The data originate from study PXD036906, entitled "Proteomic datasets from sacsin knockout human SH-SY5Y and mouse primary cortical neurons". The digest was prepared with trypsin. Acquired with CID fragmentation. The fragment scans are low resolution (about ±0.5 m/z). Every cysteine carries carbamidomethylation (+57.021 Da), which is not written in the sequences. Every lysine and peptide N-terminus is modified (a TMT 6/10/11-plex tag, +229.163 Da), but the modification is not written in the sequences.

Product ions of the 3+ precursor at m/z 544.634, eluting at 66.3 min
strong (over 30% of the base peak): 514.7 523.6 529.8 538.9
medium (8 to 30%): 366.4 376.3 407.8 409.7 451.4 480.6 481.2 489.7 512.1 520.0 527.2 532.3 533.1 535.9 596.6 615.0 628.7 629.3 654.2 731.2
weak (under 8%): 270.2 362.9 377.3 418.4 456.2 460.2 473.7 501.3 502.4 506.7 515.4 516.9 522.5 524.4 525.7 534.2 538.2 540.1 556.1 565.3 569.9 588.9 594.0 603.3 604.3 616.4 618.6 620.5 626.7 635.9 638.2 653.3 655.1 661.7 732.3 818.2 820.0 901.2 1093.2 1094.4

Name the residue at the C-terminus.
Residue: lysine (K).

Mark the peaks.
{"376.3": "y1 +K", "654.2": "y3 +DY", "407.8": "y4^2+ +C", "901.2": "y5 +S", "451.4": "y5^2+", "588.9": "y7^2+ +FQ", "456.2": "b2 +LI", "603.3": "b3 +F", "731.2": "b4 +Q", "366.4": "b4^2+", "818.2": "b5 +S", "409.7": "b5^2+", "489.7": "b6^2+ +C", "628.7": "b8^2+ +DY", "480.6": "b6-H2O^2+", "377.3": "y1 isotope", "655.1": "y3 isotope", "732.3": "b4 isotope"}

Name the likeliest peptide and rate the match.
LIFQSCDYK
Confidence: 0.99